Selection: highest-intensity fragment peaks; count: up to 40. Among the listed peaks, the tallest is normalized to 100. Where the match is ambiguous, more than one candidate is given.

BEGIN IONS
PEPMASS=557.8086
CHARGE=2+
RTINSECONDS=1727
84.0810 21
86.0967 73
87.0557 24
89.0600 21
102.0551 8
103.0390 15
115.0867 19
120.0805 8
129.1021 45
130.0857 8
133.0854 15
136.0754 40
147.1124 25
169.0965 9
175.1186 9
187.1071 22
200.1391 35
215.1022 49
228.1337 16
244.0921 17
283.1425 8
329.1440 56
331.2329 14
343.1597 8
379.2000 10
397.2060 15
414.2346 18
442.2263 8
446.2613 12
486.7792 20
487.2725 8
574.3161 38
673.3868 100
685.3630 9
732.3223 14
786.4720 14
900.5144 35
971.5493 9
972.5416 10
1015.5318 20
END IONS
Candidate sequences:
1. VDNIVQDAIK [0.99]
Mods: none
Calculated mass: 1113.6030 Da
Precursor mass error: -0.3 ppm
Cleavages seen: 8 of 9
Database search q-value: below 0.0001
Protein's organism: Nezara viridula
Observed mass: 1113.603 Da
Assignments:
- y(1) +K, 147.1124
- y(3) +AI, 331.2329
- y(4) +D, 446.2613
- y(5) +Q, 574.3161
- y(6) +V, 673.3868
- y(7) +I, 786.4720
- y(8) +N, 900.5144
- y(9) +D, 1015.5318
- b(2) +VD, 215.1022
- b(3) +N, 329.1440
- b(4) +I, 442.2263
- y(1)-H2O, 129.1021
- y(1)-NH3, 130.0857
- a(2), 187.1071
- a(4), 414.2346
- internal NI-CO, 200.1391
- internal NI, 228.1337
- internal QD, 244.0921
- internal DNI, 343.1597
- imm. K-NH3, 84.0810
- imm. L/I, 86.0967
- imm. N, 87.0557

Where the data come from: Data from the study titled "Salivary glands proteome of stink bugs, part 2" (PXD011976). The biological source of the sample is Nezara viridula. Recorded for this sample: material: salivary glands; sex and stage: mature female; extract: soluble protein extract, trypsin digest. The proteins had been digested by trypsin. Note that the instrument was Q Exactive Plus.